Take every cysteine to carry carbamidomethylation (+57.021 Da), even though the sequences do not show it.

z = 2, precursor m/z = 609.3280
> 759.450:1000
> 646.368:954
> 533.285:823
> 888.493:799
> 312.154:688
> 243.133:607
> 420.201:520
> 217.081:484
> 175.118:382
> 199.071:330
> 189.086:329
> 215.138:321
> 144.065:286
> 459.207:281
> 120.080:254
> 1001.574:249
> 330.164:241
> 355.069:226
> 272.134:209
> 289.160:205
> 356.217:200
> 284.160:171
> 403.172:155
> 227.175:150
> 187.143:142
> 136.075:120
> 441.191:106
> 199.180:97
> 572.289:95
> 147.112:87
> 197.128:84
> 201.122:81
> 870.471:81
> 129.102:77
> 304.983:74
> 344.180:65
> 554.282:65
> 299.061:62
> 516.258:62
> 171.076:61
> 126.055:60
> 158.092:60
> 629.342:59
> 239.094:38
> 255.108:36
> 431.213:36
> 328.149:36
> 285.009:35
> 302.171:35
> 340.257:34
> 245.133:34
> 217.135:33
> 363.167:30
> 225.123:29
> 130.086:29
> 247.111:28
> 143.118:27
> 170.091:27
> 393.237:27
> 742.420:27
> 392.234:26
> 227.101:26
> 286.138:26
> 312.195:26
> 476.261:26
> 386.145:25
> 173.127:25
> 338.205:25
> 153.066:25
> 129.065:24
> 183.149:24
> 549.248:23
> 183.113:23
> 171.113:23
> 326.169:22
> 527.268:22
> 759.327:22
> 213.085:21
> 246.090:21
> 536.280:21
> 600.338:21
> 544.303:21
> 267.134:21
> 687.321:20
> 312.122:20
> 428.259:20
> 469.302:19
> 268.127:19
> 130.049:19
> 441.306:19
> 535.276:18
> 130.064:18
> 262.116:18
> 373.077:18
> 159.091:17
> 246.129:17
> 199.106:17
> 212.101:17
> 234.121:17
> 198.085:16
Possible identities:
  DTLELLLMNR (99%)
Elemental formula: C52H92N14O17S; Calculated monoisotopic mass: 1216.6486 Da; Bonds covered: 8 of 9; From protein: Ankyrin repeat domain-containing protein 49 (Ankrd49, Q8VE42); Taxon: Mus musculus; Observed mass: 1216.641 Da; Stretches of unproven order: D1-T2
Ion assignments: y1-NH3+ = 158.09; y1+ = 175.12; int(TL-CO) = 187.14; a2+ = 189.09; int(TL-H2O) = 197.13; b2-H2O+ = 199.07; int(LL-CO) = 199.18; int(TL) = 215.14; b2+ = 217.08; int(LM-CO) = 217.14; int(LE-H2O) = 225.12; int(LL) = 227.18; int(LE) = 243.13; int(LM) = 245.13; int(MN) = 246.09; y2-NH3+ = 272.13; y2+ = 289.16; a3+ = 302.17; b3-H2O+ = 312.15; int(TLE-H2O) = 326.17; b3+ = 330.16; int(LEL-H2O) = 338.21; int(LLL) = 340.26; int(TLE) = 344.18; int(LEL) = 356.22; y3-NH3+ = 403.17; y3+ = 420.20; a4+ = 431.21; b4+ = 459.21; int(LELL) = 469.30; y4-NH3+ = 516.26; y4+ = 533.29; b5-H2O+ = 554.28; b5+ = 572.29; y5-NH3+ = 629.34; y5+ = 646.37; y6-NH3+ = 742.42; y6+ = 759.45; y7+ = 888.49; y8+ = 1001.57

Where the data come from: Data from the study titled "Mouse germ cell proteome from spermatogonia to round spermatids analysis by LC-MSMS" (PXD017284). This one is from Mus musculus. Recorded for this sample: material: male germ cells; fraction: fraction 2. The digesting enzyme was trypsin. The mass spectrometer used was Q Exactive HF, with HCD as the fragmentation method.